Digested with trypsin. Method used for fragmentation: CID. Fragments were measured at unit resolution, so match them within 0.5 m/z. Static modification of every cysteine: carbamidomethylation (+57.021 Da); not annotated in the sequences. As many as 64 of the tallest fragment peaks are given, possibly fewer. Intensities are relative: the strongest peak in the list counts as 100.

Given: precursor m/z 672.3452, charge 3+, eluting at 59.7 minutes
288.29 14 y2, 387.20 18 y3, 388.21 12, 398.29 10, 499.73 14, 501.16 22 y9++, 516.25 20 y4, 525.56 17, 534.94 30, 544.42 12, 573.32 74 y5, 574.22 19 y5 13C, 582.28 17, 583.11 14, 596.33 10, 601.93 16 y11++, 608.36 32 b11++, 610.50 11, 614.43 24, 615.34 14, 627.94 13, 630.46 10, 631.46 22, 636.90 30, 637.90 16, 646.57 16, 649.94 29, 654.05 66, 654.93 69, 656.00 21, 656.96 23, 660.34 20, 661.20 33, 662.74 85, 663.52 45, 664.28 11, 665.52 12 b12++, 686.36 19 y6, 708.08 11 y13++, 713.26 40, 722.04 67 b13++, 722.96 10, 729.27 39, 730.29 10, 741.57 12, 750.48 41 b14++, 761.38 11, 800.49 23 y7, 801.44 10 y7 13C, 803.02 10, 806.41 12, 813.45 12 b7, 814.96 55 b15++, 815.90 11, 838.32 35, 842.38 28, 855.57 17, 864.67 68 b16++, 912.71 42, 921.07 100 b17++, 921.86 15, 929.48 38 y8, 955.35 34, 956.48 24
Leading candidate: CKPNTIVDSAENLGEVLR - 0.99
Modified residues: only the fixed ones
Monoisotopic mass: 2014.0153 Da
Mass error: -0.8 ppm
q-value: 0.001
Precursor neutral mass: 2014.014 Da
Peptide ends: one end was not made by the enzyme
Residues the ladder does not order: C1-T5, I6-V7, D8-S9